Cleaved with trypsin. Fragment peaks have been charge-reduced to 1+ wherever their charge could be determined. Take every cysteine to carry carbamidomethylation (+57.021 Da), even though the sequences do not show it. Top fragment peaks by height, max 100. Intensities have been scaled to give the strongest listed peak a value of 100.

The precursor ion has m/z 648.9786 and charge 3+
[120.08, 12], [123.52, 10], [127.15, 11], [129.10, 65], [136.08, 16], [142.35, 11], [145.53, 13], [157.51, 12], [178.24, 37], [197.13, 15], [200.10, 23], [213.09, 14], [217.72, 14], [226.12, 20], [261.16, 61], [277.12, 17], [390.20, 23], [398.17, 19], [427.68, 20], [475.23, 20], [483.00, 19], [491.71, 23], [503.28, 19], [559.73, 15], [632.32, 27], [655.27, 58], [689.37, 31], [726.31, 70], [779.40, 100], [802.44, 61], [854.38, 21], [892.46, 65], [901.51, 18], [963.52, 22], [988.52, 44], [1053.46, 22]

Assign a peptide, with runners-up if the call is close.
NAHNSMAQQALFEIENK
Confidence: high

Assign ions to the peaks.
imm(F) 120.08, y1-H2O 129.10, AQ internal 200.10, y2 261.16, FE internal 277.12, y3 390.20, b8 2+ 427.68, b9 2+ 491.71, y4 503.28, y5 632.32, b6 655.27, b7 726.31, y6 779.40, y7 892.46, y8 963.52, b10 1053.46

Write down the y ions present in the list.
y2, y3, y4, y5, y6, y7 and y8.

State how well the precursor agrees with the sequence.
The m/z calculates to 648.9793, so the error is -1.0 ppm.

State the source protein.
Ubiquitin carboxyl-terminal hydrolase (LOC113496166, A0A7E5VRV9, Trichoplusia ni), residues 137 to 153.

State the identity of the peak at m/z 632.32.
m/z 632.32 is y5: the last 5 residues (EIENK), charge 1+.